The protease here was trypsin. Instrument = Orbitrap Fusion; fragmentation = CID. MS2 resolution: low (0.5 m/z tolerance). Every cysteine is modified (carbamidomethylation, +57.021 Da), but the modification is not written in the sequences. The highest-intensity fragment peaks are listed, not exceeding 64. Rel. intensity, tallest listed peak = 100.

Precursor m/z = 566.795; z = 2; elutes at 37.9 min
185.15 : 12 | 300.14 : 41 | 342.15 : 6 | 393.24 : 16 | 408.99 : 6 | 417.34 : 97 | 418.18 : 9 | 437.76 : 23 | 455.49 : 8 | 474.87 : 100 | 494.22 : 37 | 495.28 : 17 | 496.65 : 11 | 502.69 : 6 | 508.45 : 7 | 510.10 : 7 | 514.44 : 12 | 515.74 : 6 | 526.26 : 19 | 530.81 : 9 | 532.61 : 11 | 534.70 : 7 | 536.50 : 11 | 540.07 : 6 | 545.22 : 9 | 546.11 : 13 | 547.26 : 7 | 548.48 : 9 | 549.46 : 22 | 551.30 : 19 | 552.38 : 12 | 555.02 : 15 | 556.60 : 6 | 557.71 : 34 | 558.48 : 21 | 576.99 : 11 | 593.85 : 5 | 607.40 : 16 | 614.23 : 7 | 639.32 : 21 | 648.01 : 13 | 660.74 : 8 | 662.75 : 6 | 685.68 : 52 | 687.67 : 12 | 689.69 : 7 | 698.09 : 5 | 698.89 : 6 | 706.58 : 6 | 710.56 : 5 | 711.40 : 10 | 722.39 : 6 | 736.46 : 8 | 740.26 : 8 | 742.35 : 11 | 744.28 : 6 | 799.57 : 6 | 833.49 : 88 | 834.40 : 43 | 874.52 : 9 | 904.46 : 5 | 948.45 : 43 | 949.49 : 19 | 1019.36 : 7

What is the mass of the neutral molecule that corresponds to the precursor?
1131.575 Da, i.e. (m/z − 1.00728) × 2.

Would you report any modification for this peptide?
Yes: oxidation on M9.

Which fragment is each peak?
185.15 -> b2 | 300.14 -> b3 | 393.24 -> y3 | 417.34 -> y7++ | 474.87 -> y8++ | 494.22 -> y4 | 526.26 -> b5 | 557.71 -> prec-H2O++ | 607.40 -> y5 | 639.32 -> b6 | 722.39 -> b7-H2O | 736.46 -> y6 | 740.26 -> b7 | 833.49 -> y7 | 834.40 -> y7 M+1 | 948.45 -> y8 | 949.49 -> y8 M+1 | 1019.36 -> y9

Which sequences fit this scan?
LADPELTAM[Oxidation]R, 99%